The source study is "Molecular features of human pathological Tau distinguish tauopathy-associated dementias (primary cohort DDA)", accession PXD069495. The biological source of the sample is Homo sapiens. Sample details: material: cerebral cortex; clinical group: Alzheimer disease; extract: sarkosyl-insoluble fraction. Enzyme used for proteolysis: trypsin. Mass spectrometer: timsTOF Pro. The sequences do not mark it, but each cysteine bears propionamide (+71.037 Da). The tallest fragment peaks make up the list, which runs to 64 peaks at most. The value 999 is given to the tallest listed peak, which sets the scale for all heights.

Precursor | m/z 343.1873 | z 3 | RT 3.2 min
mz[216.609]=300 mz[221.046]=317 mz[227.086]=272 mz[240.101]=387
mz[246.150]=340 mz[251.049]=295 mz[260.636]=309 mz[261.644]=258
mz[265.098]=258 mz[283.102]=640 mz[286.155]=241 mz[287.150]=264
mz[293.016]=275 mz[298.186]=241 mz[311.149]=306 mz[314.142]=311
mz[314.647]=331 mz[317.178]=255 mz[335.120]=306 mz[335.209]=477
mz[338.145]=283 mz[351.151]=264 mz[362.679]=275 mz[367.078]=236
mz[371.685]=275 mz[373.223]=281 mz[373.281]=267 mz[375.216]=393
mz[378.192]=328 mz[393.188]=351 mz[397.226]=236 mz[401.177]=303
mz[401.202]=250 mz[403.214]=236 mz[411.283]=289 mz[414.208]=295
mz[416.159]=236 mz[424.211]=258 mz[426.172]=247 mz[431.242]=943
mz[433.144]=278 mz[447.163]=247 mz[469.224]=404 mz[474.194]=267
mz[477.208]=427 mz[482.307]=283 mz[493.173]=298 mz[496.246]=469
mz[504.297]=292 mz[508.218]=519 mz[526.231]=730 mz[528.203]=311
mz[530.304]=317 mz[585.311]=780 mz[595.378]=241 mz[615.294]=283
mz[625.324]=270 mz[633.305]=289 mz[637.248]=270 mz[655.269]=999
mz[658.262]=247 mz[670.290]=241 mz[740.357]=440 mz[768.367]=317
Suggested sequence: QD[Dehydrated]GKDEIIK
Confidence: long shot, 35%
Other possibilities: QDGKD[Dehydrated]EIIK [long shot, 15%]; QDGKDE[Dehydrated]IIK [long shot, 5%]
Assigned peaks under the best match:
mz[216.609]=300[?] mz[221.046]=317[?] mz[227.086]=272[?] mz[240.101]=387[?]
mz[246.150]=340[?] mz[251.049]=295[?] mz[260.636]=309[?] mz[261.644]=258[?]
mz[265.098]=258[b(3)-18] mz[283.102]=640[b(3)] mz[286.155]=241[?] mz[287.150]=264[?]
mz[293.016]=275[?] mz[298.186]=241[?] mz[311.149]=306[?] mz[314.142]=311[?]
mz[314.647]=331[?] mz[317.178]=255[?] mz[335.120]=306[?] mz[335.209]=477[?]
mz[338.145]=283[?] mz[351.151]=264[?] mz[362.679]=275[?] mz[367.078]=236[?]
mz[371.685]=275[?] mz[373.223]=281[y(6)^2] mz[373.281]=267[y(3)] mz[375.216]=393[?]
mz[378.192]=328[?] mz[393.188]=351[b(4)-18] mz[397.226]=236[?] mz[401.177]=303[?]
mz[401.202]=250[?] mz[403.214]=236[?] mz[411.283]=289[?] mz[414.208]=295[?]
mz[416.159]=236[?] mz[424.211]=258[?] mz[426.172]=247[?] mz[431.242]=943[?]
mz[433.144]=278[?] mz[447.163]=247[?] mz[469.224]=404[?] mz[474.194]=267[?]
mz[477.208]=427[?] mz[482.307]=283[?] mz[493.173]=298[?] mz[496.246]=469[?]
mz[504.297]=292[?] mz[508.218]=519[b(5)-18] mz[526.231]=730[b(5)] mz[528.203]=311[?]
mz[530.304]=317[?] mz[585.311]=780[?] mz[595.378]=241[?] mz[615.294]=283[?]
mz[625.324]=270[?] mz[633.305]=289[?] mz[637.248]=270[b(6)-18] mz[655.269]=999[b(6)]
mz[658.262]=247[?] mz[670.290]=241[?] mz[740.357]=440[a(7)] mz[768.367]=317[b(7)]